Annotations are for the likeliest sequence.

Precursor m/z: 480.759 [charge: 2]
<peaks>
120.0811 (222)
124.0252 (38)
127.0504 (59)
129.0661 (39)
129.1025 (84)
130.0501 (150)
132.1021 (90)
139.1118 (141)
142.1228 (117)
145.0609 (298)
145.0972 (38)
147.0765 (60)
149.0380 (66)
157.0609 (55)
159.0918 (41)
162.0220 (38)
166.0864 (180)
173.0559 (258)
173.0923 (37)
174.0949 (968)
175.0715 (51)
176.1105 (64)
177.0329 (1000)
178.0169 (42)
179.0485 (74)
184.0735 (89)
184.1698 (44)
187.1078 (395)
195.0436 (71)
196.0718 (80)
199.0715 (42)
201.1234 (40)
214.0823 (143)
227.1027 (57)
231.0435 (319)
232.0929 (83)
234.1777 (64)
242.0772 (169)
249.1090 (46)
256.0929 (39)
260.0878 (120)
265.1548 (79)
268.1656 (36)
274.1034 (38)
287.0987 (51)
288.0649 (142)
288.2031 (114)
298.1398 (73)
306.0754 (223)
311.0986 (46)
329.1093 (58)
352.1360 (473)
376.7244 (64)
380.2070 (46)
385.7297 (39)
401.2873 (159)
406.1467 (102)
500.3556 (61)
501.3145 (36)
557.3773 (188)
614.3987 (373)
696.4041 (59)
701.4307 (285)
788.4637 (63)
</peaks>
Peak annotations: 132.1021 [y1+], 145.0609 [a2+], 173.0559 [b2+], 232.0929 [a3+], 242.0772 [b3-H2O+], 260.0878 [b3+], 288.2031 [y2+], 329.1093 [b4-H2O+], 385.7297 [y8-H2O++], 401.2873 [y3+], 500.3556 [y4+], 557.3773 [y5+], 614.3987 [y6+], 701.4307 [y7+], 788.4637 [y8+]
Match: DGSSGGVIRL
Posterior probability: 0.99
Modified residues: none | Share of listed intensity explained: 27% | Backbone bonds with an ion: 8 of 9 | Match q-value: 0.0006 | Residues whose order the peaks leave open: D1-G2

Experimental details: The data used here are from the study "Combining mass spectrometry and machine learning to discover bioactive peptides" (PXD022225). This one is from Mus musculus. Peptidome map of seven metabolically active mouse tissues (liver, muscle, ileum, brain, pancreas, epididymal and subcutaneous fat) from four diabetes-research mouse groups: leptin receptor-deficient db/db versus db/+ on C57BL/KS, and C57BL/6J on low-fat versus high-fat diet, with 12 animals per group. The data were used to train a machine learning model that ranks candidate bioactive peptides, some of which were then tested for function. No protease was added before measurement. Ions fragmented via HCD.